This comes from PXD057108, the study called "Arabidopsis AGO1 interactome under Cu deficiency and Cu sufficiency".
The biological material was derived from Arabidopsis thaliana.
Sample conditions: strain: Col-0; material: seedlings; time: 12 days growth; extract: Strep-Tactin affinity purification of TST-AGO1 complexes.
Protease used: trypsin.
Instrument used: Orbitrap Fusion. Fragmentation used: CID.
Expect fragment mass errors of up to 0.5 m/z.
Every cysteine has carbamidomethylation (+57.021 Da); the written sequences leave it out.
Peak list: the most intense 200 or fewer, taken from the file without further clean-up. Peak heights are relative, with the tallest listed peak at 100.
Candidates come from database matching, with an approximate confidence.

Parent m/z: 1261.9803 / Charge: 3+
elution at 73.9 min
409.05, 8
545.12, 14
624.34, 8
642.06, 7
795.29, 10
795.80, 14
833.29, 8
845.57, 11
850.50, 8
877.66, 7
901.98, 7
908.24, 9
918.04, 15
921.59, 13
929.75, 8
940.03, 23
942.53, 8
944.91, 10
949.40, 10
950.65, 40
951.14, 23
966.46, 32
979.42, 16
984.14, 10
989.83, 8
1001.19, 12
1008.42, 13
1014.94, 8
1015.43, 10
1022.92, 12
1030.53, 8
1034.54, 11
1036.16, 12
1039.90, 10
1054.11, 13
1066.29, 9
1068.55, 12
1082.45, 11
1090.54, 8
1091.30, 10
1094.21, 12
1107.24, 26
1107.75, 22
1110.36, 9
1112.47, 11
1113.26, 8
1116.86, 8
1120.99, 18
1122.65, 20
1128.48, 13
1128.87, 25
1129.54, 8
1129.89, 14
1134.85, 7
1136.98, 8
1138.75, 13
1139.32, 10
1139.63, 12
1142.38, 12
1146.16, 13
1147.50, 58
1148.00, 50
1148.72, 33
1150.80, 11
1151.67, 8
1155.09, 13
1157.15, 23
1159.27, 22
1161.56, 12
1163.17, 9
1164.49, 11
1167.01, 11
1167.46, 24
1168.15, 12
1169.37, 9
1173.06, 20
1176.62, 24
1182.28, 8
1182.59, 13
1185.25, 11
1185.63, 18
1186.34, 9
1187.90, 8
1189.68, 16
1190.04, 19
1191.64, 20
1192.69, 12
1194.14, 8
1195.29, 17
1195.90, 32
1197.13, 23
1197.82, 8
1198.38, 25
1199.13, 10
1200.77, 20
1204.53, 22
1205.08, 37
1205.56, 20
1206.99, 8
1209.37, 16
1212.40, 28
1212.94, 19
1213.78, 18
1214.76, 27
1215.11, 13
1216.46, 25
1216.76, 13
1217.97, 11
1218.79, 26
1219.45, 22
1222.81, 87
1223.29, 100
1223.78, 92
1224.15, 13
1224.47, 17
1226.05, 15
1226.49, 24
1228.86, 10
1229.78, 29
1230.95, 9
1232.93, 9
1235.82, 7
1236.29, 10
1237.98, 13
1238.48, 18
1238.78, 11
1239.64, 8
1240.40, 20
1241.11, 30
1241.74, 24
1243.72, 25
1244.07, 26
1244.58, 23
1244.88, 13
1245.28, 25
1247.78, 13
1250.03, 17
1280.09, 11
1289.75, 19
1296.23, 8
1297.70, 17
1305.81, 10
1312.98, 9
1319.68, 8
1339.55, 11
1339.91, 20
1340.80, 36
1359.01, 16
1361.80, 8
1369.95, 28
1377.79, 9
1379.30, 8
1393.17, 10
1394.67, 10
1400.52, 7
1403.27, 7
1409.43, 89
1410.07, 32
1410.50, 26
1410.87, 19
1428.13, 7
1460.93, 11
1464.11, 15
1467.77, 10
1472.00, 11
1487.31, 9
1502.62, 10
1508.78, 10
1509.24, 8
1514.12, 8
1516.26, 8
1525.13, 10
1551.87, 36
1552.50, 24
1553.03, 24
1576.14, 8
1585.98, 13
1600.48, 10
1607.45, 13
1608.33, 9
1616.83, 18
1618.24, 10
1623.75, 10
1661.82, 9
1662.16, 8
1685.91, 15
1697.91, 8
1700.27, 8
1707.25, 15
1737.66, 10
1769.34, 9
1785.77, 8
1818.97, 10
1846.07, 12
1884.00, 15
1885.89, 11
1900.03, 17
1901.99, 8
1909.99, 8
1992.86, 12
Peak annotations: 1409.43 y(26)^2, 1222.81 y(23)^2, 1147.50 y(10), 950.65 y(17)^2, 1205.08 y(35)^3, 1551.87 y(29)^2, 966.46 b(11), 1176.62 b(13), 1900.03 y(17), 1884.00 b(20), 921.59 y(8), 1339.55 b(14), 1818.97 b(36)^2, 1769.34 b(35)^2 or y(34)-H2O^2, 850.50 y(7), 942.53 b(20)^2, 1785.77 y(16)-NH3, 1134.85 y(32)^3
Best hit: IGGGPLGEGLDPLYPGGAFDPLNLAEDPEAFSELKVK selected as M+1
Confidence: toss-up
Other possibilities: IGGGPLGEGLDPLYPGGAFDPLN[+0.9840]LAEDPEAFSELKVK (long shot)